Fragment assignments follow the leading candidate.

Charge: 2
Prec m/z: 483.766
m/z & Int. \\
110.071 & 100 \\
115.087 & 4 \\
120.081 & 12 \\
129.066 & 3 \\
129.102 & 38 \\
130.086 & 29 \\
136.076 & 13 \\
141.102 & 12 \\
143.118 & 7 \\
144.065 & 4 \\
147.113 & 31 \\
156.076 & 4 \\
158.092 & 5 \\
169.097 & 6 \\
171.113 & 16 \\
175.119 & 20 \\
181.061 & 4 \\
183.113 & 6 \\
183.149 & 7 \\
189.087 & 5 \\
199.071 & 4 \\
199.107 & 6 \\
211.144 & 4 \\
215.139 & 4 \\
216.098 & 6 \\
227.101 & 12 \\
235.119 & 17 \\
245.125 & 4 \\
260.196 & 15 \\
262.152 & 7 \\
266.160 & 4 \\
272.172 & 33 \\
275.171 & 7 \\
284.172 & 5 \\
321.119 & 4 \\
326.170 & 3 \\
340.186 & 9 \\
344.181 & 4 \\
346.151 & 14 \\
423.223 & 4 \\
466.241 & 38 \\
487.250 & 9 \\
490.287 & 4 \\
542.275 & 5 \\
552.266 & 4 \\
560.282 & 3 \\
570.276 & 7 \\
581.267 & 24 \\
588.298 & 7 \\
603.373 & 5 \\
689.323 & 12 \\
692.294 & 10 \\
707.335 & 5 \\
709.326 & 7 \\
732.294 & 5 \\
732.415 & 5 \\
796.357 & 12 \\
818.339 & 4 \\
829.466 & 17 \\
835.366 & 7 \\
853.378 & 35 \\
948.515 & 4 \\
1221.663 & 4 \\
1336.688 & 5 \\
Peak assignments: y1 +K at 147.113, y2 +L at 260.196, y4 +TE at 490.287, y5 +L at 603.373, y6 +E at 732.415, y7 +P at 829.466, b2 +HP at 235.119, b6 at 707.335, y1-H2O at 129.102, y1-NH3 at 130.086, b3-H2O at 346.151, b5-H2O at 560.282, b6-H2O at 689.323, internal ELT-H2O at 326.170, internal PEL at 340.186, internal ELT at 344.181, internal PELTE at 570.276, imm(H) at 110.071
Ranked matches:
* HPELTELK	almost certain
Molecular formula: C43H71N11O14
Monoisotopic mass: 965.5182 Da
Order not shown by the fragments: T5-E6

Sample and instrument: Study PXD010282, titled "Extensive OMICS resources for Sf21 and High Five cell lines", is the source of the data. Species in the dataset: Spodoptera frugiperda and Trichoplusia ni. Sample details: strain: Sf21; material: cells; extract: tryptic peptides, high pH reversed-phase prefractionated; method: MaxQuant Andromeda peak list, HCD FTMS. Enzymatic digestion was performed using trypsin. Where isotope peaks gave a fragment's charge, it was converted to its singly charged m/z.